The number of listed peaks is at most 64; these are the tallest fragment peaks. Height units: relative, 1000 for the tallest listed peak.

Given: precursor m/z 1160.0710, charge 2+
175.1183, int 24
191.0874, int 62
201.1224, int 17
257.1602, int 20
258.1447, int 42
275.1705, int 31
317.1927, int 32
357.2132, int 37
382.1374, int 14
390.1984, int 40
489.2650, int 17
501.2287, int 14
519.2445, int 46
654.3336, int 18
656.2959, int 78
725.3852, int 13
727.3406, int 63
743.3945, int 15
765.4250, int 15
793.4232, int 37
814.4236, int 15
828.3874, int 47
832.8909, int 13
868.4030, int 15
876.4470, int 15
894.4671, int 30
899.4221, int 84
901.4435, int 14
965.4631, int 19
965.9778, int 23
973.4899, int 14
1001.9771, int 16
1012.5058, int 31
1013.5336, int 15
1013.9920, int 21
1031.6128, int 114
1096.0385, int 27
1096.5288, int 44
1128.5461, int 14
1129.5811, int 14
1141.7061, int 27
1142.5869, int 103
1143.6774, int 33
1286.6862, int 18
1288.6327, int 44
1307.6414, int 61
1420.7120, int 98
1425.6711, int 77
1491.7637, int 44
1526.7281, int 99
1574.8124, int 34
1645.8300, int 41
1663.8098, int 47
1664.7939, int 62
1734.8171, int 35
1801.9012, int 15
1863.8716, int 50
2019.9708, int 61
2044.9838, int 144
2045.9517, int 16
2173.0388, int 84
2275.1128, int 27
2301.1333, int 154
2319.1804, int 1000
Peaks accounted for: 275.1705: y2 +QK | 390.1984: y3 +D | 519.2445: y4 +E | 656.2959: y5 +H | 727.3406: y6 +A | 828.3874: y7 +T | 899.4221: y8 +A | 1012.5058: y9 +I | 1288.6327: y11 +EF | 1425.6711: y12 +H | 1526.7281: y13 +T | 1663.8098: y14 +H | 1734.8171: y15 +A | 1863.8716: y16 +E | 2019.9708: y18 +GV | 201.1224: b2 +VT | 357.2132: b4 +VG | 793.4232: b8 | 894.4671: b9 +T | 1307.6414: b12 +HEF | 654.3336: b12^2+ | 1420.7120: b13 +I | 1491.7637: b14 +A | 965.4631: b18^2+ | 2044.9838: b19 +D | 2173.0388: b20 +Q | 257.1602: y2-H2O | 258.1447: y2-NH3 | 501.2287: y4-H2O | 1001.9771: y18-NH3^2+ | 876.4470: b9-H2O | 1013.5336: b10-H2O | 1574.8124: b15-H2O | 1645.8300: b16-H2O | 1013.9920: b19-H2O^2+ | 765.4250: a8 | 382.1374: internal HED
Rank 1: VTVGVEAHTHEFIATAHEDQK, probability 0.99
Modifications: none
Chemical formula: C101H155N29O34
Calculated mass: 2318.1291 Da
Explained intensity: 46%
Bond coverage: 18 of 20
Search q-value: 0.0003
Protein: Diaminopimelate decarboxylase (lysA1, A0ABY3Z065)
Taxon: Streptomyces rimosus
Precursor neutral mass: 2318.127 Da

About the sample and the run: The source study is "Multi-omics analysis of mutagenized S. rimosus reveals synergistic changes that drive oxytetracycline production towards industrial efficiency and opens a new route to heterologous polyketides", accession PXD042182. The sample comes from Streptomyces rimosus subsp. rimosus. Sample conditions: material: cells. Proteolytic enzyme: trypsin. Source instrument: Q Exactive HF. Note that fragments of known charge are reported as if singly charged.